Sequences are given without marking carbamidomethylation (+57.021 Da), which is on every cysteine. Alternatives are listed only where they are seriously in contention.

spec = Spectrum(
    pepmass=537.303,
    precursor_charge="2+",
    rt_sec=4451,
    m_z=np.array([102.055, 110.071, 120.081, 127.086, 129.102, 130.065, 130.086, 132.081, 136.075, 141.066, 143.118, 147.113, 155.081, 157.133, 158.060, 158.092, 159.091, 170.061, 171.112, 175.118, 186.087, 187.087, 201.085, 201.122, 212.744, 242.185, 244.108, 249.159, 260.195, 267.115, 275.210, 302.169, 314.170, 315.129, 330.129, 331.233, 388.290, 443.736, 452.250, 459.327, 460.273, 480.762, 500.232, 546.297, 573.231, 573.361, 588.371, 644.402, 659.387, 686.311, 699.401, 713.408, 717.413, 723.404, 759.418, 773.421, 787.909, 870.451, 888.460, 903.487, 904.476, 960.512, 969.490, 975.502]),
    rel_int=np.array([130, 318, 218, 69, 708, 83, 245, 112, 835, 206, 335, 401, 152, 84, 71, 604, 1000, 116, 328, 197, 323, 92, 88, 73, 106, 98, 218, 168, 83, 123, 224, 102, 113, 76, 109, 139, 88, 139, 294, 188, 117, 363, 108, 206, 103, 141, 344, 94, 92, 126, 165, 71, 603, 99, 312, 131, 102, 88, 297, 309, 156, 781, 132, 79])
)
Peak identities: y1 +K 147.113, y2 +K 275.210, y3 +L 388.290, y4 +A 459.327, y5 +E 588.371, y6 +E 717.413, y7 +W 903.487, y7²⁺ 452.250, y8 +G 960.512, y8²⁺ 480.762, b2 +LG 171.112, b6 686.311, y1-H2O 129.102, y1-NH3 130.086, y6-H2O 699.401, y7-NH3²⁺ 443.736, a2 143.118, internal EA 201.085, internal LK 242.185, internal GW 244.108, internal EAL 314.170, internal EEA 330.129, immonium E 102.055, immonium W 159.091
Candidate sequences: {"LGWEEALKK": "99%"}
Modifications: none
Calculated monoisotopic mass: 1072.5917 Da
Backbone bonds with an ion: 8 of 8
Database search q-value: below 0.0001
Protein match: Nebulin (Neb, A0A571BF58)
Position in protein: 2269-2277
Protein's organism: Mus musculus
Neutral mass: 1072.591 Da
Apparently also in the isolation window: VAMNILNSGR [z=2] - y1 175.118, y5 546.297, y6 659.387, y7 773.421, y9 975.502

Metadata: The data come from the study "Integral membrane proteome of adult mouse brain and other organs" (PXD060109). Biological source: Mus musculus. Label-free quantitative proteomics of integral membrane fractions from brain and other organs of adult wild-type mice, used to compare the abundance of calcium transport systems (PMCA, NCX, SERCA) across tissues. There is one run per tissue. Proteolysis was carried out with trypsin.